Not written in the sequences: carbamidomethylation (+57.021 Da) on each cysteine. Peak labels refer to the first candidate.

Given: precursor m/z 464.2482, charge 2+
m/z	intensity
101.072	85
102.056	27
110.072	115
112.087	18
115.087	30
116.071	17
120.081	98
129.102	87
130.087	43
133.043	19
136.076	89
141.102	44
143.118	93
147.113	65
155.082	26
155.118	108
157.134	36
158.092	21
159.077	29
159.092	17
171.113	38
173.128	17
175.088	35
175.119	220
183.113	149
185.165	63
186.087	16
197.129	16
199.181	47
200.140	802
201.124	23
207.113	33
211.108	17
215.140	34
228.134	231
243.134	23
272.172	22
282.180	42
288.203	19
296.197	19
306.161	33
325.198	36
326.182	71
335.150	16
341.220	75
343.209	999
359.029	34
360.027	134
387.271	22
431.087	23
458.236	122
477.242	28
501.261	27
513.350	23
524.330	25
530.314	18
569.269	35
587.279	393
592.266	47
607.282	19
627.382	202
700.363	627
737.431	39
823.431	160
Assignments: 102.06 [Imm-E], 112.09 [Imm-R-NH3], 158.09 [y1-NH3], 175.12 [y1], 200.14 [a2], 211.11 [b2-NH3], 215.14 [int. IE-CO], 228.13 [b2], 243.13 [int. IE], 325.20 [y3-H2O], 326.18 [y3-NH3], 341.22 [b3], 343.21 [y3], 458.24 [y4], 569.27 [y5-H2O], 587.28 [y5], 700.36 [y6]
Candidate: NLIEDPAR
Estimated confidence: 0.99
Next best: none
Modifications: none; Elemental formula: C39H66N12O14; Matched intensity: 61%; Bond coverage: 5 of 7; Protein: Dihydrolipoamide acetyltransferase component of pyruvate dehydrogenase complex (Tb11.01.3550, Q383B2); Position in protein: 370-377; Observed mass: 926.482 Da; Order taken from the database: N1-L2, P6-A7

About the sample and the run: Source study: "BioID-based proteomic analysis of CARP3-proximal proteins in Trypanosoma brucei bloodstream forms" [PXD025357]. Origin (species): Trypanosoma brucei. The protease used was trypsin. Spectra were acquired on Q Exactive. Peaks come from MaxQuant's processed lists, in which most multiply charged fragments are given as 1+.